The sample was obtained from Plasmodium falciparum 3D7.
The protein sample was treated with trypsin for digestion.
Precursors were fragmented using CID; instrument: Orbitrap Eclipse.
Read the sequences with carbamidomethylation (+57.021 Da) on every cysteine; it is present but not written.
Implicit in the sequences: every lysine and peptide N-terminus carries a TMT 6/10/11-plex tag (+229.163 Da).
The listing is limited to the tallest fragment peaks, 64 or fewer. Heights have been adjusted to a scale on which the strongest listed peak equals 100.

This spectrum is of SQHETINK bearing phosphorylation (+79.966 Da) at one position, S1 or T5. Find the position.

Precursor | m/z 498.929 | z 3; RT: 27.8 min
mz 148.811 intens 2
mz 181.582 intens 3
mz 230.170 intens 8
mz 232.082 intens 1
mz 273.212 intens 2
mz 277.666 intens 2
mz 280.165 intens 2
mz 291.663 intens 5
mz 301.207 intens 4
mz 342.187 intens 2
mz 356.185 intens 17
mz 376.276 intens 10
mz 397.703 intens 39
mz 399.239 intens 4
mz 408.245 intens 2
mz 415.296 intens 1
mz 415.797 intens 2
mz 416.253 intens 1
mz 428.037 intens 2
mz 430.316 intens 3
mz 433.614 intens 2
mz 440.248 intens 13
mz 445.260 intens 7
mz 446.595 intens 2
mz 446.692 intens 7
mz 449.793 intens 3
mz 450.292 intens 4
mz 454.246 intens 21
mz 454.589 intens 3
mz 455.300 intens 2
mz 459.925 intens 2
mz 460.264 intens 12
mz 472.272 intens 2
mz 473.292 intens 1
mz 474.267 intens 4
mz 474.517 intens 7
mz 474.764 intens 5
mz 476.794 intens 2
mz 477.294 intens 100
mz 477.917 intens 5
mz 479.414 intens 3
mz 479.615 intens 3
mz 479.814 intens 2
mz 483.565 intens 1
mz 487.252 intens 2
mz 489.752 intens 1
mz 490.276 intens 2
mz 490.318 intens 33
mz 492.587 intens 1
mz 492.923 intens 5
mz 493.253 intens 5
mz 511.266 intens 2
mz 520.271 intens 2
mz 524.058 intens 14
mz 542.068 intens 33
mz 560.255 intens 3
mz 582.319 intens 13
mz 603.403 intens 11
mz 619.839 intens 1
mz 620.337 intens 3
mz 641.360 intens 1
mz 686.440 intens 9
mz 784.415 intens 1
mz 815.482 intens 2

Judged by b4²⁺ at 356.185, b2 at 445.260 and b3 at 582.319, the fit is to T5 and not to S1. Assigned site T5: SQHET(ph)INK.

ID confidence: 99%
Peaks accounted for: intact tag = 230.170; b3²⁺ = 291.663; b4²⁺ = 356.185; y1 = 376.276; b5-H3PO4²⁺ = 397.703; y5-H3PO4²⁺ = 408.245; b2 = 445.260; b5²⁺ = 446.692; b6-H3PO4²⁺ = 454.246; y2-NH3 = 473.292; y2 = 490.318; parent-H2O³⁺ = 492.923; parent-NH3³⁺ = 493.253; b7-H3PO4²⁺ = 511.266; b7²⁺ = 560.255; b3 = 582.319; y3 = 603.403; y4-H3PO4 = 686.440; y4 = 784.415; y5-H3PO4 = 815.482